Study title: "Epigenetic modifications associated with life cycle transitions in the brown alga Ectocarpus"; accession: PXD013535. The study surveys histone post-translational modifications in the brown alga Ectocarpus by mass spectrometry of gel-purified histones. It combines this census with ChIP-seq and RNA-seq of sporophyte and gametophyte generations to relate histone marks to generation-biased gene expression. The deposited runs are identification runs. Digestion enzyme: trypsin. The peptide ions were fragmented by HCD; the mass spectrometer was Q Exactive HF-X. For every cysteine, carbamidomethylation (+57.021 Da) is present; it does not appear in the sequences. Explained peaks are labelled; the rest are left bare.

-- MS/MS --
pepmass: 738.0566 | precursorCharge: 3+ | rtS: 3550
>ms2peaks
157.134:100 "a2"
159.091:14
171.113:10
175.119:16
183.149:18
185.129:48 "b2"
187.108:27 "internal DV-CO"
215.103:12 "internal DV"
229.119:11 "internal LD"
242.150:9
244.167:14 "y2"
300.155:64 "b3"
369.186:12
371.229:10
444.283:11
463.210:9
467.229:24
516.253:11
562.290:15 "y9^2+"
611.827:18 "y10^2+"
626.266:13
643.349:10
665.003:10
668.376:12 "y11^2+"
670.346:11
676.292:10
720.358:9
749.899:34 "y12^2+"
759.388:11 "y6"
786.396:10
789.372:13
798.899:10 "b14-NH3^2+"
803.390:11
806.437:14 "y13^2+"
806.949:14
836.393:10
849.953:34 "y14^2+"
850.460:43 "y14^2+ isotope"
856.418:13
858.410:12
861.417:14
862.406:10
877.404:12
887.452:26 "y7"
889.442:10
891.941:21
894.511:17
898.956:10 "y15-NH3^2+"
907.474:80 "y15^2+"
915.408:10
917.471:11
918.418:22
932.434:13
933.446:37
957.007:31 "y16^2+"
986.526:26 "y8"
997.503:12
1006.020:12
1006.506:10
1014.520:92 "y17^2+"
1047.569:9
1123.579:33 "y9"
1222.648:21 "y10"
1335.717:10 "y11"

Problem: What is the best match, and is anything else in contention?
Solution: ALDVDSLYIVHVQCNR[+14.0157]APK (very strong, 98%)

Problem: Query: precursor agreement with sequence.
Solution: Computed m/z 738.0563, giving +0.4 ppm error.